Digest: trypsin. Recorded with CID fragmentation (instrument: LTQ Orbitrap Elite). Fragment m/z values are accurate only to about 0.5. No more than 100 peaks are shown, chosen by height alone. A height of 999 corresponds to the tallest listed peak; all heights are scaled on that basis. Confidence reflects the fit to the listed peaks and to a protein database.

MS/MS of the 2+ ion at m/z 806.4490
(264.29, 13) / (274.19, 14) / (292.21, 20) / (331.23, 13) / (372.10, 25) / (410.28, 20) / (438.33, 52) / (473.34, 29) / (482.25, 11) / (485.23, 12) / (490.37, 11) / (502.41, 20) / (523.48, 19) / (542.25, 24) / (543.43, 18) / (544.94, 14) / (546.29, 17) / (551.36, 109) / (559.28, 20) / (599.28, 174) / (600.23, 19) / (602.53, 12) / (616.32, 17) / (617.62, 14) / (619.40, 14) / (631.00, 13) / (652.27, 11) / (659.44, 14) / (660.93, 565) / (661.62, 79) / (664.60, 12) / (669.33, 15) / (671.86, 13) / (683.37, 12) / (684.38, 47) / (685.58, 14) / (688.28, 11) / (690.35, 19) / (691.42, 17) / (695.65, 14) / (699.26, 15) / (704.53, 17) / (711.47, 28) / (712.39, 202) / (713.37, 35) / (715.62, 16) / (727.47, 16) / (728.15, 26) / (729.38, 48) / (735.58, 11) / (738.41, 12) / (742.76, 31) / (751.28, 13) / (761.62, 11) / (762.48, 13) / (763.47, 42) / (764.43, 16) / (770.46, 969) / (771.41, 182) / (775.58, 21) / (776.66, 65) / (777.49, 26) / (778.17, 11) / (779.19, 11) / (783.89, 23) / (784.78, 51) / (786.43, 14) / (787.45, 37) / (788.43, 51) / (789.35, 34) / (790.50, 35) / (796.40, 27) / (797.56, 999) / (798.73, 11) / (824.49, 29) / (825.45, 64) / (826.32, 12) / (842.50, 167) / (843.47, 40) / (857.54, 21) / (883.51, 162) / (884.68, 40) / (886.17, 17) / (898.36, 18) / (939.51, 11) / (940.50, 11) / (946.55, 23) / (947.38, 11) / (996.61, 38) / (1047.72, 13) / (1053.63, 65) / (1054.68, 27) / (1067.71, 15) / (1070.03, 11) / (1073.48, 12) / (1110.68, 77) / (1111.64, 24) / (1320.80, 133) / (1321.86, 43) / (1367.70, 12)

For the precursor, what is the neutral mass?
It is 1610.883 Da, since (m/z − 1.00728) × 2 gives that value.

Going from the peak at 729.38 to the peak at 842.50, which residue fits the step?
Peak-to-peak difference 113.12; matches leucine or isoleucine (L/I), residue mass 113.08.

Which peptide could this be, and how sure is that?
QYPLGGLIPAEQVAR - 0.99

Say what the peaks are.
b(3)-NH3: 372.10
y(4): 473.34
b(4): 502.41
b(5)-NH3: 542.25
b(6)-NH3: 599.28
b(6)-NH3 13C: 600.23
y(13) 2+: 660.93
b(7)-H2O: 711.47
b(7)-NH3: 712.39
b(7)-NH3 13C: 713.37
b(7): 729.38
y(7): 770.46
y(7) 13C: 771.41
prec-H2O 2+: 797.56
b(8)-H2O: 824.49
b(8)-NH3: 825.45
b(8)-NH3 13C: 826.32
b(8): 842.50
b(8) 13C: 843.47
y(8): 883.51
y(8) 13C: 884.68
y(9): 996.61
y(10): 1053.63
y(10) 13C: 1054.68
y(11): 1110.68
y(13): 1320.80
y(13) 13C: 1321.86